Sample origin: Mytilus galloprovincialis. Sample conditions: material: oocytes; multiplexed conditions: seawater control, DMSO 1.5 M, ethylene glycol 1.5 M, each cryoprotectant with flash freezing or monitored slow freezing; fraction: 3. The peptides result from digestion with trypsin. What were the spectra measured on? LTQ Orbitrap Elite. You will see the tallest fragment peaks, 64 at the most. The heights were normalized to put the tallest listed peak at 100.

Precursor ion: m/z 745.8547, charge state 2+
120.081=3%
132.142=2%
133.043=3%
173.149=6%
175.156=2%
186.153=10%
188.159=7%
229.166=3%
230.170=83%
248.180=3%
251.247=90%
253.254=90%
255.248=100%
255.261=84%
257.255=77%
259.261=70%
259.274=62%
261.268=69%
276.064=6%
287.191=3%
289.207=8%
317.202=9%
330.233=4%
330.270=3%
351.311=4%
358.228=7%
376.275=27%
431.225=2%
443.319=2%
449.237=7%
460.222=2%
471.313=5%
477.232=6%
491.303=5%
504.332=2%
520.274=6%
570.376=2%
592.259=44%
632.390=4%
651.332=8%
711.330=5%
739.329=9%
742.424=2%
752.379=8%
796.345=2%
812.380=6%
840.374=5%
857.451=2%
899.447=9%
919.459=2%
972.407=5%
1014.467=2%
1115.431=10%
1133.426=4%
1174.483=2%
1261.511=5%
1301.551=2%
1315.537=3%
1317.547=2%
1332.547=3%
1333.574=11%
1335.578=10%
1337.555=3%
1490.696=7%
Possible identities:
1. [+229.1629]-SC[+57.0215]DFTC[+57.0215]DK[+229.1629] (prob. 0.99)
Modified residues: a TMT 6/10/11-plex tag on the N-terminus, carbamidomethylation on C2, carbamidomethylation on C6 and a TMT 6/10/11-plex tag on K8
Chemical formula: C56[13C]8H101N13[15N]2O21S2
Monoisotopic mass: 1489.6947 Da
Explained intensity: 25%
Cleavages seen: 7 of 7
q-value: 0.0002
Source protein: Elapor1-like galactose binding domain-containing protein (MGAL_10B009604, A0A8B6GW34)
Protein positions: 65-72
Species: Mytilus galloprovincialis
Order taken from the database: none
Annotation: 120.081 (F immonium), 133.043 (C(cam) immonium), 230.170 (whole tag), 289.207 (a1), 317.202 (b1), 376.275 (y1), 449.237 (a2), 477.232 (b2), 491.303 (y2), 592.259 (b3), 651.332 (y3), 711.330 (a4), 739.329 (b4), 752.379 (y4), 812.380 (a5), 840.374 (b5), 899.447 (y5), 1014.467 (y6), 1115.431 (b7), 1490.696 (precursor)